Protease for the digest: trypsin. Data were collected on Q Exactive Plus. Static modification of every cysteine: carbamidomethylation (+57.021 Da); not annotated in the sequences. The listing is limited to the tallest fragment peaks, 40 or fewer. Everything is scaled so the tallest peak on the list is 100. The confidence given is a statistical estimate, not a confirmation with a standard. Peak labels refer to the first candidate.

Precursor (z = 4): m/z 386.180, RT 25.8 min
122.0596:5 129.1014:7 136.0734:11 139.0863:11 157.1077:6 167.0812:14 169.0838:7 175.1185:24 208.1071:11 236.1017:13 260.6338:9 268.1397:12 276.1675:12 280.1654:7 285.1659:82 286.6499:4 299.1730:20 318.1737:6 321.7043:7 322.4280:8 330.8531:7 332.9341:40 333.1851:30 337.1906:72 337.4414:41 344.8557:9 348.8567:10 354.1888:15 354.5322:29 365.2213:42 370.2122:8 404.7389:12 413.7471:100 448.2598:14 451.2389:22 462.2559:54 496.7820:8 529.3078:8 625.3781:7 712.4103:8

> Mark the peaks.
y1-H2O (157.1077), y1 (175.1185), b2-NH3 (268.1397), y7(3+) (276.1675), b2 (285.1659), y5(2+) (321.7043), b3-H3PO4 (354.1888), y6(2+) (365.2213), y7-H2O(2+) (404.7389), y7(2+) (413.7471), y8-H3PO4(2+) (448.2598), b4-H3PO4 (451.2389), y9-H3PO4(2+) (496.7820), y5-NH3 (625.3781), y6-NH3 (712.4103)

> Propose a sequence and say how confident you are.
RQS(+79.97)PS(+79.97)PSTRPIR 99%

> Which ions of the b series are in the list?
b2.

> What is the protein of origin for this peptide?
Serine/arginine repetitive matrix protein 1 (SRRM1, Q8IYB3), residues 711 to 722.